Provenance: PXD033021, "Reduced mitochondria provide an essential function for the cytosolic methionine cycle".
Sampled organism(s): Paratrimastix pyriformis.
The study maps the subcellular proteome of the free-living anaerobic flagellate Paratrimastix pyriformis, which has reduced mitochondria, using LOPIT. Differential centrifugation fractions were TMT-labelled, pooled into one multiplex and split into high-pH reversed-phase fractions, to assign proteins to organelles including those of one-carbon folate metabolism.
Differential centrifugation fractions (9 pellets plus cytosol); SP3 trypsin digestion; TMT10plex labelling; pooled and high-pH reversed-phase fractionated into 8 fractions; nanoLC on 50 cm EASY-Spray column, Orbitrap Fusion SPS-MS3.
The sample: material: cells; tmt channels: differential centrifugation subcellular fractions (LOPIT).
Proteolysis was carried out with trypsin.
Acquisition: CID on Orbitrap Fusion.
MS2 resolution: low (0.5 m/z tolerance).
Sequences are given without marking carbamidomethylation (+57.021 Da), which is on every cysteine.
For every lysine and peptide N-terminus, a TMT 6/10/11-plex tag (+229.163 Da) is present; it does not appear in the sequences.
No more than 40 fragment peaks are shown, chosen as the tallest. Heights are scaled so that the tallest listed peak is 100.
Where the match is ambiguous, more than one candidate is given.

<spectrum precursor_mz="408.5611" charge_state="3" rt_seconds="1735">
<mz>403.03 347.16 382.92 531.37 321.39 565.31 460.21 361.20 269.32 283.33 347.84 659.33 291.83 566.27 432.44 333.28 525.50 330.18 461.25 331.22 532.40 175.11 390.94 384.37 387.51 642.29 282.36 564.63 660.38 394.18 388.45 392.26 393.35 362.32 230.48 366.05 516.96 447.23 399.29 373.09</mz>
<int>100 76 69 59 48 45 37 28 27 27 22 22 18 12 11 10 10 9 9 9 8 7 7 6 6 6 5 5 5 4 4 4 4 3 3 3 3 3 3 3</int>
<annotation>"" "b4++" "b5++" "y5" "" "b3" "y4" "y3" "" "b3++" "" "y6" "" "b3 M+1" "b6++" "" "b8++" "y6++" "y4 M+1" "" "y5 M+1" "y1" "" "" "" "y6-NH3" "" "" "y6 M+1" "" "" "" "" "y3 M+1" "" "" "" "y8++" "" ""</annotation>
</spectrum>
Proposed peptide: TPHQAVGER - firm, 99%
Theoretical neutral mass: 1222.6621 Da | Share of listed intensity explained: 60% | Bond coverage: 6 of 8 | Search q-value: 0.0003 | From protein: WASH complex subunit 4 (PAPYR_618, A0ABQ8UUT7) | Residues: 440-448